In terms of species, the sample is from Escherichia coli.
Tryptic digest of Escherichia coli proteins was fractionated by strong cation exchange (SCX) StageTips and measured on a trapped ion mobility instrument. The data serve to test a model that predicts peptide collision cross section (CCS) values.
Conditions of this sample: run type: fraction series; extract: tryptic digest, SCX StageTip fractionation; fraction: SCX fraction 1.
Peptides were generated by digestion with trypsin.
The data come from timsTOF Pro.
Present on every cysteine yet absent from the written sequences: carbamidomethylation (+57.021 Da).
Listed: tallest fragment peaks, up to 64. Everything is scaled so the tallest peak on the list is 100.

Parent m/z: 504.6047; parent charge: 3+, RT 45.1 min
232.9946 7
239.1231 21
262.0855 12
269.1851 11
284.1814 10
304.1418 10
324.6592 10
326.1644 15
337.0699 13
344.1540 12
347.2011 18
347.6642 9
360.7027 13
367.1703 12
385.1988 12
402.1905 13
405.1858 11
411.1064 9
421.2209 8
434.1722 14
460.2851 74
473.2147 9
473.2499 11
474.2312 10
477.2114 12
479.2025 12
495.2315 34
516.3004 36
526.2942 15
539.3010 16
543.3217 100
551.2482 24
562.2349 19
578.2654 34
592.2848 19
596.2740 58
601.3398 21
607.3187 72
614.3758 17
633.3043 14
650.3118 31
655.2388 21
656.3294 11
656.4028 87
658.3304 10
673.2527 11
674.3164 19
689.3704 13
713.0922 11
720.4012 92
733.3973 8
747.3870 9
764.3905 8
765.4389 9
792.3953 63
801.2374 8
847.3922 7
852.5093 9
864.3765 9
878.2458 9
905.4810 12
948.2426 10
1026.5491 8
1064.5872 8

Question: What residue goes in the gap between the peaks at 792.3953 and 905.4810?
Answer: A difference of 113.0857 is observed; it matches leucine or isoleucine (L/I), residue mass 113.0841.

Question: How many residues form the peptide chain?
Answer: Residues: 13.

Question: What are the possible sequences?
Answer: QTHQTPVIM[+15.9949]LTAR
Posterior probability: 98%

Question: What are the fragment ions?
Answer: y5-64 at 543.3217, y6 at 720.4012, y6-64 at 656.4028, y4 at 460.2851, y5 at 607.3187, b7 at 792.3953, b5 at 596.2740, b4 at 495.2315, b5-18 at 578.2654, y3 at 347.2011, y6(2+) at 360.7027, b8 at 905.4810, b3 at 367.1703

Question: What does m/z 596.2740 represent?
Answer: The peak at m/z 596.2740 comes from b5, that is, the first 5 residues (QTHQT), charge 1+.